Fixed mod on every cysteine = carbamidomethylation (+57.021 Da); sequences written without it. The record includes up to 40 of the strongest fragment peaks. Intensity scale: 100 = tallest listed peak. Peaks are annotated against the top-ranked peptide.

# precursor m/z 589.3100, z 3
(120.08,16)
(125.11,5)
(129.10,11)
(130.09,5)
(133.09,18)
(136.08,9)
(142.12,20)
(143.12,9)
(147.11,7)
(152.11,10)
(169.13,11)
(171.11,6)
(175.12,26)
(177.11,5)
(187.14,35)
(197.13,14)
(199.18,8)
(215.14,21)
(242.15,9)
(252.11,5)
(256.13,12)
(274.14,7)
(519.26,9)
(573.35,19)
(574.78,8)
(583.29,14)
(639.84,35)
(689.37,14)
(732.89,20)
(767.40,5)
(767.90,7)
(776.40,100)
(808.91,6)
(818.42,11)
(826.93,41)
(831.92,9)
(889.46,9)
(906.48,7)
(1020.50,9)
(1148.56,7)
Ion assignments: 175.12 y1 | 573.35 y4 | 906.48 y7 | 519.26 y8++ | 583.29 y9++ | 639.84 y10++ | 689.37 y11++ | 732.89 y12++ | 776.40 y13++ | 826.93 y14++ | 215.14 b2 | 818.42 y6-NH3 | 889.46 y7-NH3 | 1020.50 y8-NH3 | 1148.56 y9-NH3 | 574.78 y9-NH3++ | 767.40 y13-H2O++ | 767.90 y13-NH3++ | 197.13 b2-H2O | 187.14 a2 | 242.15 int(LQ) | 256.13 int(SSV-H2O) | 274.14 int(SSV) | 120.08 imm F
Interpretation: LTSSVLQMAFDELRR, 90%
Modified residues: none
Chemical formula: C76H128N22O24S
Theoretical neutral mass: 1764.9193 Da
Explained intensity: 76%
Protein: A-kinase anchor protein 11 (AKAP11, Q9UKA4)
Order not fixed by the main ion series: A9-D11, E12-R14

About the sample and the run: The sample derives from Homo sapiens. Experimental condition: run type: fraction series; strain: HEK293; material: cells; dose: 250 µg peptide; fraction: 05. Proteolysis was carried out with trypsin. How were the ions fragmented? By HCD.